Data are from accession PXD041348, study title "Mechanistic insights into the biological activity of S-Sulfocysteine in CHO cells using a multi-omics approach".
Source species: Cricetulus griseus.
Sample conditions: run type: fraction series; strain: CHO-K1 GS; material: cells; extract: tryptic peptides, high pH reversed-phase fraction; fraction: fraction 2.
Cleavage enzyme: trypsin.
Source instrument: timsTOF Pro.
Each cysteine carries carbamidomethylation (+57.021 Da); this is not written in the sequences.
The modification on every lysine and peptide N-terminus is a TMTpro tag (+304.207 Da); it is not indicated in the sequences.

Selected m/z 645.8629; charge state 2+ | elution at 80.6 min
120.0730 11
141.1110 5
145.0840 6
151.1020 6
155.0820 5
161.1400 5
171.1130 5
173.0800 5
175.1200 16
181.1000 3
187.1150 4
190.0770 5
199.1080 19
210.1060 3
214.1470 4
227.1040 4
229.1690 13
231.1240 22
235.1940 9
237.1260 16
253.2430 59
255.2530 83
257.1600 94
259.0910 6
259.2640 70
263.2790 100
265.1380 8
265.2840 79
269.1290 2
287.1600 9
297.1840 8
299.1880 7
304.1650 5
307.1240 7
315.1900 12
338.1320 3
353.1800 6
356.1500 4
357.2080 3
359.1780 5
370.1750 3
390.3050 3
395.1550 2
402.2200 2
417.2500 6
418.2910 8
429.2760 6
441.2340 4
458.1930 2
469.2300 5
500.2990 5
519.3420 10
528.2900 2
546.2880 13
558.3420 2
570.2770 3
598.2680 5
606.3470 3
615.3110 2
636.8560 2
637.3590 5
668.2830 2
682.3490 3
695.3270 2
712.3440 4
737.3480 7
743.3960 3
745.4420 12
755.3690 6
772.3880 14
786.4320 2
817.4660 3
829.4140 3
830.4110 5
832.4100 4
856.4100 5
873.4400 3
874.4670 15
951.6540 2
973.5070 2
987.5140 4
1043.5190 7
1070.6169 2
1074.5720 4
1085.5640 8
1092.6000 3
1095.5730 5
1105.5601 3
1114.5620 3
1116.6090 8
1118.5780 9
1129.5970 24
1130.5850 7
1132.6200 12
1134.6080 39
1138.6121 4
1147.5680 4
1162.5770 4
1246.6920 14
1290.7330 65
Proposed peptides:
1) LTPEEIER | 0.90
Molecular formula: C50[13C]7H96N12[15N]2O19
Theoretical neutral mass: 1289.7152 Da
Precursor error: -3.0 ppm
Bonds covered: 6 of 7
Stretches of unproven order: P3-E4
Identified fragments:
| m/z | ion |
|---|---|
| 175.1200 | y1 |
| 265.1380 | y4-NH3²⁺ |
| 304.1650 | y2 |
| 390.3050 | a1 |
| 417.2500 | y3 |
| 418.2910 | b1 |
| 519.3420 | b2 |
| 546.2880 | y4 |
| 636.8560 | p-H2O²⁺ |
| 637.3590 | p-NH3²⁺ |
| 745.4420 | b4 |
| 755.3690 | y6-NH3 |
| 772.3880 | y6 |
| 856.4100 | y7-NH3 |
| 873.4400 | y7 |
| 874.4670 | b5 |
| 1116.6090 | b7 |